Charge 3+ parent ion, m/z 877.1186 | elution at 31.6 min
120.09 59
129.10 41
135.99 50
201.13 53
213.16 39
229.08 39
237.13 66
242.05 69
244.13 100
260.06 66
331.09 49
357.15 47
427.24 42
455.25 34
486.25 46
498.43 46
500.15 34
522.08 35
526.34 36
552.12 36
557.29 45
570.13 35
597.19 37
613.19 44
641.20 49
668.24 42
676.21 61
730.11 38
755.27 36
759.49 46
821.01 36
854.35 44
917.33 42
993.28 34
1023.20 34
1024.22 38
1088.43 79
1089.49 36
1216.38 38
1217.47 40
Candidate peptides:
#1 STAVASAAVAAAAAAAASGAGNIQAEDLTK (toss-up, 60%)
Fragment matches: 260.06: b3 | 676.21: y6 | 917.33: y8 | 1088.43: y10 | 1089.49: y10 iso1 | 1216.38: y12

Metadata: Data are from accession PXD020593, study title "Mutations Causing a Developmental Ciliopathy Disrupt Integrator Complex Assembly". Species in the dataset: Drosophila melanogaster and Homo sapiens. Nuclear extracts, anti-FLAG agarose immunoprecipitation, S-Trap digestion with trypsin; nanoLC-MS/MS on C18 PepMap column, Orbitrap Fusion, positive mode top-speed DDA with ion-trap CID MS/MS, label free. Experimental condition: strain: S2. The digestion used trypsin. Instrument = Orbitrap Fusion. Fragment m/z values are accurate only to about 0.5.